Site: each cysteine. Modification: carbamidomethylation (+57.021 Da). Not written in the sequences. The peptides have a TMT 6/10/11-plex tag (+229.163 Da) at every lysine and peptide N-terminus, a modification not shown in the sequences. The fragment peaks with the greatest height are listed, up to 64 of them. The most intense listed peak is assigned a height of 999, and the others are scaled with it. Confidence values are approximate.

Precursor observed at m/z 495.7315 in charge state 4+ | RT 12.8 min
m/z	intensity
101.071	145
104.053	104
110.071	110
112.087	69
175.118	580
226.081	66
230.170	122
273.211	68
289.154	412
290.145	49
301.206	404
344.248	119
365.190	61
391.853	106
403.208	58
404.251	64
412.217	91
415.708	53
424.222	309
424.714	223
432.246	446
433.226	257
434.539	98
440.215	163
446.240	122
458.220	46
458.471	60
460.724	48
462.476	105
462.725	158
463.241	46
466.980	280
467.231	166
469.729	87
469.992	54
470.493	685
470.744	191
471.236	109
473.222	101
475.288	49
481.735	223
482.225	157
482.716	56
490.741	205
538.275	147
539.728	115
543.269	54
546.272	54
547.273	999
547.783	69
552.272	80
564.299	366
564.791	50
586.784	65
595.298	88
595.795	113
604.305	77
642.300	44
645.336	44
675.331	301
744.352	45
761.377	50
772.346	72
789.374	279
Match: AMDQNIDGHRS(+79.97)RDR
Conf.: 0.99
Could also be: none in contention
Formula: C72[13C]4H128N28[15N]O29PS; Theoretical neutral mass: 1978.8996 Da; Share of listed intensity explained: 45%; Source protein: Coiled-coil domain-containing protein 50 isoform 1 (ccdc50a, A0AB13A9X1); Precursor neutral mass: 1978.897 Da; Residues whose order the peaks leave open: D7-R12
Labelled peaks: 175.118 -> y1+; 290.145 -> y2+; 539.728 -> y8++; 301.206 -> b1+; 432.246 -> b2+; 547.273 -> b3+; 675.331 -> b4+; 789.374 -> b5+; 433.226 -> y7-H3PO4++; 490.741 -> y8-H3PO4++; 604.305 -> y10-H3PO4++; 772.346 -> b5-NH3+; 273.211 -> a1+; 404.251 -> a2+; 761.377 -> a5+; 471.236 -> parent-H3PO4++++; 101.071 -> Q immonium; 104.053 -> M immonium; 110.071 -> H immonium; 112.087 -> R-NH3 immonium; 230.170 -> whole tag

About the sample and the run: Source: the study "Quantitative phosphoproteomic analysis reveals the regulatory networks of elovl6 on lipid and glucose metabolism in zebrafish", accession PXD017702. The sample analysed here came from Danio rerio. Proteins were subjected to digestion with trypsin. For these measurements the instrument was Q Exactive Plus and fragmentation was done by HCD.